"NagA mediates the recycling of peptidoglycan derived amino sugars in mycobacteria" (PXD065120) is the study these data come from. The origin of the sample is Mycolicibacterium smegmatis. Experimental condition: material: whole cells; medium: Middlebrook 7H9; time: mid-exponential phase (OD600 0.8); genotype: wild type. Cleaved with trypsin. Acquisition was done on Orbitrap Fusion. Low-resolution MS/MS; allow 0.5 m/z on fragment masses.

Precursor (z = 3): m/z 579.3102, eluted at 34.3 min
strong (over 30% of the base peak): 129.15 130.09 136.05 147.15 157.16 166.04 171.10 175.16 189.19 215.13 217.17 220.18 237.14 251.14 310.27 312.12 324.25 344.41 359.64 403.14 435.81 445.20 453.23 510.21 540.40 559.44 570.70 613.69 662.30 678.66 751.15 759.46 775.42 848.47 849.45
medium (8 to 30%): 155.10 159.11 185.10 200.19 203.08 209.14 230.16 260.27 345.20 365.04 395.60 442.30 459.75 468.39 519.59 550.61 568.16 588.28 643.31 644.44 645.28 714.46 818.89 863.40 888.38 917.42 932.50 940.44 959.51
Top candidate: VHIC(cam)HASTAGTVELLK
Posterior probability: 99%
Monoisotopic mass: 1734.9087 Da
Error: +0.0 ppm
Explained intensity: 24%
Backbone bonds with an ion: 9 of 15
From protein: Dihydroorotase (pyrC, I7GAC5)
Residues: 234-249
Precursor neutral mass: 1734.909 Da
Labelled peaks: 129.15 [y1-H2O], 147.15 [y1], 209.14 [a2], 237.14 [b2], 260.27 [y2], 324.25 [b5++], 359.64 [b6++], 510.21 [b4 or y10++], 568.16 [b11++], 613.69 [y12++], 759.46 [y7], 818.89 [y15++], 888.38 [b8-H2O], 959.51 [b9-H2O]